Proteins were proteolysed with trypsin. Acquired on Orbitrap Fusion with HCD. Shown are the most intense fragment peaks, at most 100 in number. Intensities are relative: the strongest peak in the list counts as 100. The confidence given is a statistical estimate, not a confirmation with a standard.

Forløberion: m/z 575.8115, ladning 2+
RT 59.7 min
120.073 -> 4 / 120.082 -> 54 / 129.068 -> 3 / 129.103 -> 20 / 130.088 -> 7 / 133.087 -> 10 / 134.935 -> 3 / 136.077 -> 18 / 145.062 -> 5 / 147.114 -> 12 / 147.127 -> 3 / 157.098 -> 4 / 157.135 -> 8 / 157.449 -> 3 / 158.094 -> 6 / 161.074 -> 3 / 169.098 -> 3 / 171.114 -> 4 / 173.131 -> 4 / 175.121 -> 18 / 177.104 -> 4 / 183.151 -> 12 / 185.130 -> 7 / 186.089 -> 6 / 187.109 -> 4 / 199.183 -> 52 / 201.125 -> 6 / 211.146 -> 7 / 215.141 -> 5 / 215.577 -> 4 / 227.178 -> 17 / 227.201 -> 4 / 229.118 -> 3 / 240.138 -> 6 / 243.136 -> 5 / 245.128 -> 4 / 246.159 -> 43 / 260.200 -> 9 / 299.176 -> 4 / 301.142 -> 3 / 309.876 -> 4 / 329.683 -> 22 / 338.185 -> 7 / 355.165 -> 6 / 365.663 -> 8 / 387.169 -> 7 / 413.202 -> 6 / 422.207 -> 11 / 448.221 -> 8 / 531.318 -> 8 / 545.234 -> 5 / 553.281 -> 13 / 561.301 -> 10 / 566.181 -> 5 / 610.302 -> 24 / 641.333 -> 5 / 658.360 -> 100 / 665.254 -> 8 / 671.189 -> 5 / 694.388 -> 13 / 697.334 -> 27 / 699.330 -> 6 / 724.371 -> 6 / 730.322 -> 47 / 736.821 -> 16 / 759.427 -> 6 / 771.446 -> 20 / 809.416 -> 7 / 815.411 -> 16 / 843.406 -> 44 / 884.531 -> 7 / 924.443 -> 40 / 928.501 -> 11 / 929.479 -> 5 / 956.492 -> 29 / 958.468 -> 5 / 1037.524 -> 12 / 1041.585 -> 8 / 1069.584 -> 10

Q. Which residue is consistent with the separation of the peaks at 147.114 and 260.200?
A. Difference 113.086, in line with leucine or isoleucine (L/I) (residue mass 113.084).

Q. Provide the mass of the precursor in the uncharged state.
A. Applying (m/z − 1.00728) × 2 yields 1149.608 Da.

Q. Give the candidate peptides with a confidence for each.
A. LLDDYGDVLK, probability 99%

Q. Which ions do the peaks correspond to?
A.
129.103 → y1-18
130.088 → y1-17
136.077 → imm(Y)
147.114 → y1
199.183 → a2
227.178 → b2
260.200 → y2
531.318 → y5
694.388 → y6
809.416 → y7
924.443 → y8
1037.524 → y9
Probable co-eluting peptide: RDDGTGQLLLPLSDAR, 3+, precursor 576.31. Ions: y1 175.121, y2 246.159, b3 387.169, y4 448.221, b5 545.234, y5 561.301, y6 658.360, b7 730.322, y7 771.446, b8 843.406, y8 884.531, b9 956.492